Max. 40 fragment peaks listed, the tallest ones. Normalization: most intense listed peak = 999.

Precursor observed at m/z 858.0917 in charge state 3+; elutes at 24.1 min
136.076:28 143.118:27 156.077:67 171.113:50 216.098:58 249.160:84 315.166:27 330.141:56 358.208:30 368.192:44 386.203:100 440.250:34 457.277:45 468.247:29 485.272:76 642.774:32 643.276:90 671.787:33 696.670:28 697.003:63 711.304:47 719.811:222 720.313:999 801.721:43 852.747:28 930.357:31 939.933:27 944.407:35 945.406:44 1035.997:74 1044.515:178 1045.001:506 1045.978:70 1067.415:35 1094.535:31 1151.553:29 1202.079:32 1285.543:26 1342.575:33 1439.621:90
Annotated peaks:
y1 156.077
y3 330.141
y9 930.357
y10 1067.415
b2 171.113
b4 386.203
b5 485.272
y12-H2O 1285.543
y12-H2O++ 643.276
b4-H2O 368.192
b5-NH3 468.247
a2 143.118
a4 358.208
a5 457.277
internal TNV 315.166
Call: VATNVPLAFKIDHVHNNEAGN(+0.98)SSH
Probability: 45%
Competing matches: VATNVPLAFKIDHVHN(+0.98)NEAGNSSH (25%); VATNVPLAFKIDHVHNN(+0.98)EAGNSSH (20%)
The peaks do not settle the modification site.
Protein match: Copper-binding protein MbnP-like domain-containing protein (Celly_0910, F0RDJ4); Position in protein: 253-276; Species: Cellulophaga lytica

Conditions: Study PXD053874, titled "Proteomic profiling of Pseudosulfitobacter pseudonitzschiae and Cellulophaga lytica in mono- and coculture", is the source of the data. Organisms in this study: Cellulophaga lytica and Pseudosulfitobacter pseudonitzschiae. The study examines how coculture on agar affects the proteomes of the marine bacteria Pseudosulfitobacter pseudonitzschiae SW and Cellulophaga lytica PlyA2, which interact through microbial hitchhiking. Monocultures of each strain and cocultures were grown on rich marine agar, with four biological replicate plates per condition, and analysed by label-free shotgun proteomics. Conditions of this sample: material: cells from agar colonies; medium: RMAR agar (1.2% agar). The proteins were cleaved with trypsin. Measured on Orbitrap Exploris 480 (HCD).